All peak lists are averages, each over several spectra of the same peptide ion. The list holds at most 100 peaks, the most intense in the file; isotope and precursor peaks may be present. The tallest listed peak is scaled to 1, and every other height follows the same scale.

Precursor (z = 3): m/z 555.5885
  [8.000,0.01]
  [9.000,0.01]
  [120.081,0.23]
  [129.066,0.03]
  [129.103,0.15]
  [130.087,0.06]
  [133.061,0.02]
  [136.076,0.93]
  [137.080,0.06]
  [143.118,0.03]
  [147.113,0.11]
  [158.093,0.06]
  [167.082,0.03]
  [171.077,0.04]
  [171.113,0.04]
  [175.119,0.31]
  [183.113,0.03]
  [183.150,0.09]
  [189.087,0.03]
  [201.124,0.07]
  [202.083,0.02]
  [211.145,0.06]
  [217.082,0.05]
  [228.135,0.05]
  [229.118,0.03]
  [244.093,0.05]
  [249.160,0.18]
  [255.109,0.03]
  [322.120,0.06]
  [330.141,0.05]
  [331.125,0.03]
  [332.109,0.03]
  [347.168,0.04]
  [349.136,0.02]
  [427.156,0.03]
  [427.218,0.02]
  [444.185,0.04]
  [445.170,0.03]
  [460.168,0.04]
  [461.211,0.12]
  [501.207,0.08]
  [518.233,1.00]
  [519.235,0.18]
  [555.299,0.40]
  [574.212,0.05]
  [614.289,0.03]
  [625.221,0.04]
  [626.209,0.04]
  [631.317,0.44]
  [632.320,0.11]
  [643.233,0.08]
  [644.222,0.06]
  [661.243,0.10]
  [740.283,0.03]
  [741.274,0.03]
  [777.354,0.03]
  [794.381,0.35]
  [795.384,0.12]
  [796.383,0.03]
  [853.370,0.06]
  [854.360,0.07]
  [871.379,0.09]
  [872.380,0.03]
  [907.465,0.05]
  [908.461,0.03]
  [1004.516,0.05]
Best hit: TDDQNSPLYIGNGDR (secure)
PTMs: none; Elemental formula: C68H105N21O28; Theoretical neutral mass: 1663.7438 Da
Assignments:
175.119	y1
347.168	y3
461.211	y4
518.233	y5
631.317	y6
794.381	y7
907.465	y8
1004.516	y9
217.082	b2
332.109	b3
460.168	b4
574.212	b5
661.243	b6
871.379	b8
158.093	y1-NH3
330.141	y3-NH3
444.185	y4-NH3
501.207	y5-NH3
614.289	y6-NH3
777.354	y7-NH3
643.233	b6-H2O
644.222	b6-NH3
740.283	b7-H2O
741.274	b7-NH3
853.370	b8-H2O
854.360	b8-NH3
189.087	a2
143.118	IG-CO internal
171.113	IG internal
183.150	PL-CO internal
202.083	NS internal
211.145	PL internal
244.093	DQ internal
445.170	DQNS internal
136.076	imm(Y)
137.080	imm(Y) iso1
519.235	y5 iso1
632.320	y6 iso1
795.384	y7 iso1
796.383	y7 iso2
872.380	b8 iso1
908.461	y8 iso1

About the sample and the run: Sampled organism(s): Escherichia coli. The data were collected using HCD fragmentation.